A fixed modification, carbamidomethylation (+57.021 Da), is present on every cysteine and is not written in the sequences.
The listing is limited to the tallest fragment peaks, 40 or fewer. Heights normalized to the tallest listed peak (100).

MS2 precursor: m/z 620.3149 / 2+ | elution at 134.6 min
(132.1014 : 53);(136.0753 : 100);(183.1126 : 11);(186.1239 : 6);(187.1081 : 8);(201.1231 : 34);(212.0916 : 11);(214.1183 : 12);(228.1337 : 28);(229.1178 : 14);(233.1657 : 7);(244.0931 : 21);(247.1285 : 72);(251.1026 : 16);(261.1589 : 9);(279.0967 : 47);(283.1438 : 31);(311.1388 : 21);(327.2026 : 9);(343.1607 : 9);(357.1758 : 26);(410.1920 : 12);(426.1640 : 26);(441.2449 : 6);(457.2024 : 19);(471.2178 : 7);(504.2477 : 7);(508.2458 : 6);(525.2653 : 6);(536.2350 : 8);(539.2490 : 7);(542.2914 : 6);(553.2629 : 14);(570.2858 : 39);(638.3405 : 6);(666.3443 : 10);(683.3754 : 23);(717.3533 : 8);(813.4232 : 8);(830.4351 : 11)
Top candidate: INVNEIFYDL
Confidence: confident, 99%
Alternative assignments: none found
Formula: C58H86N12O18 | Calculated mass: 1238.6183 Da | Precursor error: -2.5 ppm | Peptide ends: one end was not made by the enzyme
Annotated peaks:
m/z 132.1014: y(1)
m/z 136.0753: Imm-Y
m/z 186.1239: int NV-CO
m/z 214.1183: int NV
m/z 228.1337: b(2)
m/z 229.1178: y(2)-H2O
m/z 233.1657: int IF-CO
m/z 244.0931: int NE
m/z 247.1285: y(2)
m/z 251.1026: int YD-CO
m/z 261.1589: int IF
m/z 279.0967: int YD
m/z 283.1438: int FY-CO
m/z 311.1388: int FY
m/z 327.2026: b(3)
m/z 343.1607: int VNE
m/z 357.1758: int NEI
m/z 410.1920: y(3)
m/z 426.1640: int FYD
m/z 441.2449: b(4)
m/z 457.2024: int NVNE
m/z 504.2477: int NEIF
m/z 539.2490: y(4)-H2O
m/z 542.2914: a(5)
m/z 553.2629: b(5)-NH3
m/z 570.2858: b(5)
m/z 666.3443: b(6)-NH3
m/z 683.3754: b(6)
m/z 830.4351: b(7)

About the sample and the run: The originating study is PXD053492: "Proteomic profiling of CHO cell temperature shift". The sample was obtained from Cricetulus griseus. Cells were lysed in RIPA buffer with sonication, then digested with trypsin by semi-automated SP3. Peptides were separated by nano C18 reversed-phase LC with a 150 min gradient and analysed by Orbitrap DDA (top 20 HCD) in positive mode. Experimental condition: strain: CHO-K1 (monoclonal antibody producing); material: cells; medium: SFM-II; treatment: temperature shift to 31 °C. For digestion, trypsin was used. Data were collected with HCD fragmentation on Orbitrap Eclipse.